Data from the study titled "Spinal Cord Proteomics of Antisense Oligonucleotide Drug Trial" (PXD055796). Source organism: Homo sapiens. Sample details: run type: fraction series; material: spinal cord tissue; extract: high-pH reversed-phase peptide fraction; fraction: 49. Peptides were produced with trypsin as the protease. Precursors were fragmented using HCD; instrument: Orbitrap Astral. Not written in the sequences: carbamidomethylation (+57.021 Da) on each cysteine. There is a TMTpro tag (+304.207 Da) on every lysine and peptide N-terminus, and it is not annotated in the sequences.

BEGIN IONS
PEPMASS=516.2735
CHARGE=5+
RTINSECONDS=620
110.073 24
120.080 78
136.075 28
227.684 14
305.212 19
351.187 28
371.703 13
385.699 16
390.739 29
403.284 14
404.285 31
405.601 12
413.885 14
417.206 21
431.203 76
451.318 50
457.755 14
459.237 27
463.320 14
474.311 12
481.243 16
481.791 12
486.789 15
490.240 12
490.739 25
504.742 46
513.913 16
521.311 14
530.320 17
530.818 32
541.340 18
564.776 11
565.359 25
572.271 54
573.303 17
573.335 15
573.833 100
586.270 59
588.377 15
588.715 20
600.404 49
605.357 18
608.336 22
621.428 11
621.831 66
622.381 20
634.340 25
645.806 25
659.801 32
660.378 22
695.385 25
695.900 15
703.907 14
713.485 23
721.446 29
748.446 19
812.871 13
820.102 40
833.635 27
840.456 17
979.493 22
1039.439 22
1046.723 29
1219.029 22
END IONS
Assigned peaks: y1 451.32; y3 621.43; y6++ 481.79; y7++ 530.32; y8++ 573.83; y10++ 703.91; b1 404.29; b2 541.34; b3++ 351.19; b4++ 431.20; b5++ 504.74; b6++ 586.27; b7++ 659.80; y10-NH3++ 695.39; Imm-H 110.07; Imm-F 120.08; Imm-Y 136.08; intact tag 305.21
Suggested sequence: VHCCFYFISPFGHGLK
Match confidence: 0.99
Monoisotopic mass: 2576.3318 Da
Precursor mass error: -0.3 ppm
Matched intensity: 40%
Bond coverage: 12 of 15
Protein's organism: Homo sapiens
Observed mass: 2576.331 Da